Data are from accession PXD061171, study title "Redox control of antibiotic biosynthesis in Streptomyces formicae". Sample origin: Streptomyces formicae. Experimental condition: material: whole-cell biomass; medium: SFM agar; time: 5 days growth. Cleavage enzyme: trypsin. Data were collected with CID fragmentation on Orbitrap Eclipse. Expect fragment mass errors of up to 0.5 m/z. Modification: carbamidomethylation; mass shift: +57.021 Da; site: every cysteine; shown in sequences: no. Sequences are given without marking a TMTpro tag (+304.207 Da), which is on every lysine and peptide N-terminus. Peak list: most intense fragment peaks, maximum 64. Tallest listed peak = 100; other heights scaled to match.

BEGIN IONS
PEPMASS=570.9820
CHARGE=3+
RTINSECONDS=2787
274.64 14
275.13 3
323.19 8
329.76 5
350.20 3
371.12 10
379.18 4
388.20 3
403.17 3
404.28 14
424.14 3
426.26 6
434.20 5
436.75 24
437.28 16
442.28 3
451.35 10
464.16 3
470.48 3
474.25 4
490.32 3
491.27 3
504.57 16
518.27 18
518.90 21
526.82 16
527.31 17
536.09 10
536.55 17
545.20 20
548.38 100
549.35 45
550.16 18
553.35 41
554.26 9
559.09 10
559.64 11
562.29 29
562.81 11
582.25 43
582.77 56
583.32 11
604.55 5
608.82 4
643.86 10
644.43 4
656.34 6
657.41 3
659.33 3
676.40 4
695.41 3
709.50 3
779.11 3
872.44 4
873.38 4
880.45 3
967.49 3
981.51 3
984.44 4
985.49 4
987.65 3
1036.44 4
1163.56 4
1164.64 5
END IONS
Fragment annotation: 274.64 (y_2++), 379.18 (b_4++), 436.75 (b_5++), 442.28 (b_1), 451.35 (y_1), 518.27 (b_6++), 548.38 (y_2), 549.35 (y_2 isotope), 582.77 (b_7++), 656.34 (b_3), 657.41 (b_3 isotope), 676.40 (y_3), 872.44 (b_5), 1163.56 (b_7)
Best candidate: HDVTDYQPK (prob. 0.99)
Mass error: +0.5 ppm | Bond coverage: 7 of 8 | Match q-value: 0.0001 | Stretches of unproven order: D2-V3